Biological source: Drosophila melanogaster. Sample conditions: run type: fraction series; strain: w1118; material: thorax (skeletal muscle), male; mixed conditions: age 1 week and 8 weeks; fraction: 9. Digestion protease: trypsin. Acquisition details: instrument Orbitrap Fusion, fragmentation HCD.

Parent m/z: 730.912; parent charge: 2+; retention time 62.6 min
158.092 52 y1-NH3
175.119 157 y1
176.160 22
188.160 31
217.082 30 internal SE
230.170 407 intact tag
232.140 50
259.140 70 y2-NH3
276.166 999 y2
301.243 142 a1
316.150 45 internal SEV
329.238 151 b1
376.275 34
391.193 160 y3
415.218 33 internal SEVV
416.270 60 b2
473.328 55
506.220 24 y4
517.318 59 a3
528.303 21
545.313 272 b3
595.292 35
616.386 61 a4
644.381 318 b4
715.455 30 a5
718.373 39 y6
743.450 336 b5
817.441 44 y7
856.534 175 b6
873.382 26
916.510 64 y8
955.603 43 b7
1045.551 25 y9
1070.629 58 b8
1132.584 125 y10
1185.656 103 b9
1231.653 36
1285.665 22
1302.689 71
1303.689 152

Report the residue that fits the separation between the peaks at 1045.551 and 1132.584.
Here the gap is 87.033, a match for serine (S) with its residue mass of 87.032.

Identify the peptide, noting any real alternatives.
(tmt)-VSEVVLVDDTR, probability 99%

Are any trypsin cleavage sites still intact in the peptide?
No, none.

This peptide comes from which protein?
EG:22E5.5 protein (EG:22E5.5, Q7K7B5), residues 466 to 476 (shared; other genes: 1).

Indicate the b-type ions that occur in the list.
b1, b2, b3, b4, b5, b6, b7, b8 and b9.